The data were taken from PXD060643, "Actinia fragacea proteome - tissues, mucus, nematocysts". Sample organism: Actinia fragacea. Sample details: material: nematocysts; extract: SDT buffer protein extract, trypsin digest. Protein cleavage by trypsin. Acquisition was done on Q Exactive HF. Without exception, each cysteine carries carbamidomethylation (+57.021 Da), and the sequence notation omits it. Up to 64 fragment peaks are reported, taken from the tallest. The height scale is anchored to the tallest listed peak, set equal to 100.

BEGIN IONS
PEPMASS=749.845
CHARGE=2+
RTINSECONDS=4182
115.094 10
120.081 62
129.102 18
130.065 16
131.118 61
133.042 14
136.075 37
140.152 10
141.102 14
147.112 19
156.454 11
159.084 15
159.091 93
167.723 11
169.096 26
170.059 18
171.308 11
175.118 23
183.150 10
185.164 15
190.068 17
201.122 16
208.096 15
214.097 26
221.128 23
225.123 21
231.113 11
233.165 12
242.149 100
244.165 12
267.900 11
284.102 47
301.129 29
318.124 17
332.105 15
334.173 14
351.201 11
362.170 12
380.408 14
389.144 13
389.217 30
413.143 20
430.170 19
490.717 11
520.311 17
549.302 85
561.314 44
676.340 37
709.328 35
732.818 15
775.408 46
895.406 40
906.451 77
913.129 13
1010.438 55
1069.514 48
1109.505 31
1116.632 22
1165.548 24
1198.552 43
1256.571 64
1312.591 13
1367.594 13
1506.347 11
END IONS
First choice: WNEYMVDLICR
Estimated confidence: 99%
Modifications: only the fixed ones
Molecular formula: C66H99N17O19S2
Monoisotopic mass: 1497.6745 Da
Intensity explained: 35%
Bonds covered: 8 of 10
From protein: Uncharacterized protein LOC116308488 (LOC116308488, A0A6P8JAM1)
Precursor neutral mass: 1497.675 Da
Order not fixed by the main ion series: L8-C10
Matched peaks: 159.091 is immonium W | 906.451 is y7 | 1069.514 is y8 | 284.102 is b2-NH3 | 775.408 is y6 | 561.314 is y4 | 1198.552 is y9 | 676.340 is y5 | 136.075 is immonium Y | 301.129 is b2 | 175.118 is y1 | 413.143 is b3-NH3 | 430.170 is b3 | 318.124 is y2-NH3 | 133.042 is immonium C(cam) | 1312.591 is y10